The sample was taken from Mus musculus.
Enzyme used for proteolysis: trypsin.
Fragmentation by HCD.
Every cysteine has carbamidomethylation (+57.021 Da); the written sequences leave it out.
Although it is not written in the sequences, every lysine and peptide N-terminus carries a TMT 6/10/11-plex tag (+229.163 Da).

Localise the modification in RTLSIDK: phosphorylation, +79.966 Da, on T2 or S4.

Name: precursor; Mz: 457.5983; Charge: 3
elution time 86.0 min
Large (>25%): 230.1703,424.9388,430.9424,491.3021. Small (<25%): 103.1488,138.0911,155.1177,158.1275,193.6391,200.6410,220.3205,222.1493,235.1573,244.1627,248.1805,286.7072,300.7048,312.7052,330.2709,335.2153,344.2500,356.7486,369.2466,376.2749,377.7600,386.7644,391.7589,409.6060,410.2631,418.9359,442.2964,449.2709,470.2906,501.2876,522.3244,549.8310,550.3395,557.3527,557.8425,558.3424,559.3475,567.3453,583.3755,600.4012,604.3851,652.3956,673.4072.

Ion(s) b_2++ at 244.1627, b_3++ at 300.7048 and b_3 at 600.4012: match for S4, no match for T2. The site is S4: RTLS(+79.97)IDK.

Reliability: very likely
Next best: RTIS(+79.97)LDK (long shot)
Fragment ions (top candidate): b_1++ 193.6391, intact tag 230.1703, b_2-H2O++ 235.1573, b_2++ 244.1627, b_3++ 300.7048, b_4-H3PO4++ 335.2153, y_1 376.2749, b_5-H3PO4++ 391.7589, prec-H3PO4+++ 424.9388, b_6-H3PO4++ 449.2709, b_2-NH3 470.2906, y_2 491.3021, b_3-NH3 583.3755, b_3 600.4012, y_3 604.3851, y_4-H3PO4 673.4072